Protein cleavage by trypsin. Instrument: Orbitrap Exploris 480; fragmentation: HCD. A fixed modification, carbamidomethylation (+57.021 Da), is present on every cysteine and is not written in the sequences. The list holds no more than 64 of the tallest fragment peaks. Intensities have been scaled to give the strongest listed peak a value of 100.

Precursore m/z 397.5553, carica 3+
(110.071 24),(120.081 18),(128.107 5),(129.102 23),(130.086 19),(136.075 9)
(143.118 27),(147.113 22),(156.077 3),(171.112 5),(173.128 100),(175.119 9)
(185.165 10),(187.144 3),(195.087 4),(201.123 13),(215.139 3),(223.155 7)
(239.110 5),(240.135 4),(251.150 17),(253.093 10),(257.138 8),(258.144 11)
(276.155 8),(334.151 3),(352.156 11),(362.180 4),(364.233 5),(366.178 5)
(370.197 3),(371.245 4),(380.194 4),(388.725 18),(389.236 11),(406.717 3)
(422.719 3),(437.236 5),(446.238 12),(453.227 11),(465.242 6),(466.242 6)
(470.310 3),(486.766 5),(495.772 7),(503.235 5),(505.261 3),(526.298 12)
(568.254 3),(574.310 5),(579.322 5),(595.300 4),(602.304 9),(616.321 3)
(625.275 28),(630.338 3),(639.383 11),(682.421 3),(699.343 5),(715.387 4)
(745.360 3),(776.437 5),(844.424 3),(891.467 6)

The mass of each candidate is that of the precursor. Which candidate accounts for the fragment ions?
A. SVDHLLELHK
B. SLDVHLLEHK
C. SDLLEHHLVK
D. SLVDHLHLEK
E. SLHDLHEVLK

D.

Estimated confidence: confident, 99%
Peak identities:
ion	m/z
immonium H	110.071
y1-18	129.102
y1-17	130.086
y1	147.113
a2	173.128
b2	201.123
int(HL-28)	223.155
int(HL)	251.150
int(DH)	253.093
y2-18	258.144
y2	276.155
int(HLE-18)	362.180
int(LHL)	364.233
int(DHL)	366.178
int(HLE)	380.194
y6^2+	388.725
y3	389.236
y7-18^2+	437.236
y7^2+	446.238
int(LVDH)	465.242
y8-18^2+	486.766
y8^2+	495.772
int(DHLH)	503.235
y4	526.298
y5	639.383
y6	776.437
y7	891.467